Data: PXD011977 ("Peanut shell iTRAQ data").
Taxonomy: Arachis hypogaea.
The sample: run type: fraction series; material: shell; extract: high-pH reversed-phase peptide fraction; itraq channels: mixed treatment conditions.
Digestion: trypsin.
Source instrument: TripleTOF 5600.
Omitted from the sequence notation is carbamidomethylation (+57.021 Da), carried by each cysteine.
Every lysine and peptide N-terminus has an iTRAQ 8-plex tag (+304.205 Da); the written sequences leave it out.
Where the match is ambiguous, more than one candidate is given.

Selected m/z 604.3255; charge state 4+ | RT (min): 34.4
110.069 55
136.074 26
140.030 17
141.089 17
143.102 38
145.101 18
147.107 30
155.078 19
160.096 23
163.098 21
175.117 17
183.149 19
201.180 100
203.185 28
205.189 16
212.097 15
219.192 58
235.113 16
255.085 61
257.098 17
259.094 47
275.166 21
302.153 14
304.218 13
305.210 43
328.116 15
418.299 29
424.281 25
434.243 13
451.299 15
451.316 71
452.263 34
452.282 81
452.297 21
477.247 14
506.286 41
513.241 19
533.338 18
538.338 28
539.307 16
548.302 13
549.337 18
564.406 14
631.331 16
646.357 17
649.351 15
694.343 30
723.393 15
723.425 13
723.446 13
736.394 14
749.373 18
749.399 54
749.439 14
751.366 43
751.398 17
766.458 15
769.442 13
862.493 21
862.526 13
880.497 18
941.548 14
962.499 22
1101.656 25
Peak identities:
intact tag	305.210
y1	451.316
b3	506.286
b5	694.343
y4	723.425
b6	751.366
Top hit: SGGMGGPGGPGFPLAFGQSK
Match confidence: 90%
Other possibilities: none
Monoisotopic mass: 2413.2674 Da
Precursor error: +2.3 ppm
Bonds covered: 5 of 19